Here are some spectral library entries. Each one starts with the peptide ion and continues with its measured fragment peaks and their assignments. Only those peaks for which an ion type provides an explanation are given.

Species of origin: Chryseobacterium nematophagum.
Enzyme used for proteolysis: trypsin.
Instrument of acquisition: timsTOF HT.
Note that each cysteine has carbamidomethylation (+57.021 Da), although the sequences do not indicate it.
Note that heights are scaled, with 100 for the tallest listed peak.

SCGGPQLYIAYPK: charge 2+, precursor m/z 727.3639
{244.163, 27} <y2>
{407.231, 46} <y3>
{478.275, 19} <y4>
{546.813, 36} <y9²⁺>
{718.854, 18} <parent-NH3²⁺>
{754.419, 59} <y6>
{867.496, 26} <y7>
{1206.657, 100} <y11>
{1366.694, 28} <y12>
Match probability: 99%

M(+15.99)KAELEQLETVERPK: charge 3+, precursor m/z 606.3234
{400.269, 6} <y3>
{476.219, 7} <b4>
{529.311, 29} <y4>
{586.290, 6} <b10-H2O²⁺>
{589.300, 19} <b5>
{628.379, 23} <y5>
{718.346, 19} <b6>
{729.427, 100} <y6>
{771.415, 9} <y13²⁺>
{782.404, 13} <b7-CH4SO>
{828.391, 6} <b7-H2O>
{829.380, 7} <b7-NH3>
{840.458, 22} <y7-H2O>
{846.403, 66} <b7>
{858.469, 83} <y7>
{959.491, 12} <b8>
{971.554, 25} <y8>
{1088.533, 6} <b9>
{1099.611, 7} <y9>
{1228.659, 6} <y10>
{1816.953, 45} <parent>
Match probability: 99%